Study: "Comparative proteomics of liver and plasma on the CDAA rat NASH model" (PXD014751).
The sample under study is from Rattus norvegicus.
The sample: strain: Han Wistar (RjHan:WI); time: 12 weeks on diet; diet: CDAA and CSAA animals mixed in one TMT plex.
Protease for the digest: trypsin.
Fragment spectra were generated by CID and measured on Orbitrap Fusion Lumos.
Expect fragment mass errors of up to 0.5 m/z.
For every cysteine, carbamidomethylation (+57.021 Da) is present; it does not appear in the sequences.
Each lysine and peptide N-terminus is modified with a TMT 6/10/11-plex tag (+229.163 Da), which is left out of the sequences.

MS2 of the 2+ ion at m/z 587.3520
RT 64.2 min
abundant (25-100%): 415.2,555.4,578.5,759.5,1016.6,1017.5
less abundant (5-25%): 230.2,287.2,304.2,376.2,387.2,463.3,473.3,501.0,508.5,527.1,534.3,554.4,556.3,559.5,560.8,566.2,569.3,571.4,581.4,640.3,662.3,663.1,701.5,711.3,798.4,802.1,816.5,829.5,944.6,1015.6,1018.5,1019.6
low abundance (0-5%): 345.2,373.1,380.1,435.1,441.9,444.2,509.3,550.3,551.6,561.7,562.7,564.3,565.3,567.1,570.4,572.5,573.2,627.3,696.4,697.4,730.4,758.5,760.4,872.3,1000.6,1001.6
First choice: GQPQASK
Confidence: 0.99
Mods: only the fixed ones
Matched intensity: 43%
Measured neutral mass: 1172.689 Da
Explained peaks: 287.2 is b1, 376.2 is y1, 387.2 is a2, 415.2 is b2, 463.3 is y2, 534.3 is y3, 578.5 is precursor-H2O²⁺, 640.3 is b4, 662.3 is y4, 711.3 is b5, 759.5 is y5, 760.4 is y5 13C, 798.4 is b6